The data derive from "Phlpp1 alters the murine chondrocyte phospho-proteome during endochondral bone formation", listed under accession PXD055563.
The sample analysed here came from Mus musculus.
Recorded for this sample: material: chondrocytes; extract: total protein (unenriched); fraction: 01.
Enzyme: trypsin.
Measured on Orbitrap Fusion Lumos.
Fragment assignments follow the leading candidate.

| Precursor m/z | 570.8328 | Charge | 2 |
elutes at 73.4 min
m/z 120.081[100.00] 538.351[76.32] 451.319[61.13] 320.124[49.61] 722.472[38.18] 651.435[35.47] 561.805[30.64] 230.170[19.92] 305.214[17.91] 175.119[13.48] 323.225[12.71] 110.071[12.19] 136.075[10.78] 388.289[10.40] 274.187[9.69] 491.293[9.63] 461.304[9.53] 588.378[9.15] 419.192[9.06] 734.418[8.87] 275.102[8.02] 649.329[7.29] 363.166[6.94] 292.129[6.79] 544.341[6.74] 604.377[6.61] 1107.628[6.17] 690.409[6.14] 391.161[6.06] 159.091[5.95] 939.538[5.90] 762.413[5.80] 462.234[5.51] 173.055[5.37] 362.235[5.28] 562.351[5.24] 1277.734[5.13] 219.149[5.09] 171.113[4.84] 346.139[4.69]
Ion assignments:
451.319: y1 +K[TMTpro]
538.351: y2 +S
651.435: y3 +L
722.472: y4 +A
173.055: b2 +DG
320.124: b3 +F
419.192: b4 +V
292.129: a3
171.113: internal VA
120.081: F immonium
305.214: intact tag
Suggested sequence: DGFVALSK[TMTpro] - 0.99
Mods: a TMTpro tag on K8 | Elemental formula: C46[13C]7H86N10[15N]2O15 | Calculated mass: 1139.6511 Da | Cleavages seen: 6 of 7